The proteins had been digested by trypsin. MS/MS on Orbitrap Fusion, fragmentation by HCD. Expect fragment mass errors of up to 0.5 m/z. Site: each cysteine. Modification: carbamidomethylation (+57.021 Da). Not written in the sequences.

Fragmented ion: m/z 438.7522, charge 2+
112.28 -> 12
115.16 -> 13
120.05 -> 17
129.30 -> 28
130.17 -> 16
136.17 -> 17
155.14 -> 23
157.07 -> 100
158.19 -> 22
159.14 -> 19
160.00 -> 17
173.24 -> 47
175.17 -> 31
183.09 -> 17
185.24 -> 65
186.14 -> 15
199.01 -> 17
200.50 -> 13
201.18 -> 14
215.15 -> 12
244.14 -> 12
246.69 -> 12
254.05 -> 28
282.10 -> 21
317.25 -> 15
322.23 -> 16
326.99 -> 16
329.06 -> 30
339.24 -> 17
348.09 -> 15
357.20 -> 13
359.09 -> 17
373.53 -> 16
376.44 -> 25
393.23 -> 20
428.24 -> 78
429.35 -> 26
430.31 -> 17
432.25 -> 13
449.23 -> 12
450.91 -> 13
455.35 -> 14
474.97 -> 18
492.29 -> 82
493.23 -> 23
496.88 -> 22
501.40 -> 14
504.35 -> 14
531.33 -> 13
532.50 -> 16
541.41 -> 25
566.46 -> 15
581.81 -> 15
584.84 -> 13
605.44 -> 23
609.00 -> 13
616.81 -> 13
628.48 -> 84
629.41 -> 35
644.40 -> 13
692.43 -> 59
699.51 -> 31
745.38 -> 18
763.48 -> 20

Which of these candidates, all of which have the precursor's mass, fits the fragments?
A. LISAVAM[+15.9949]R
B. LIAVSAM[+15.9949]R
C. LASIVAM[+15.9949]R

The answer is C, LASIVAM[+15.9949]R.

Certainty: 99%
Assigned peaks:
157.07	a2 or y1-18
492.29	y4
185.24	b2
692.43	y6
175.17	y1
493.23	y4 13C
605.44	y5
393.23	y3
763.48	y7
322.23	y2
246.69	y4(2+)
244.14	a3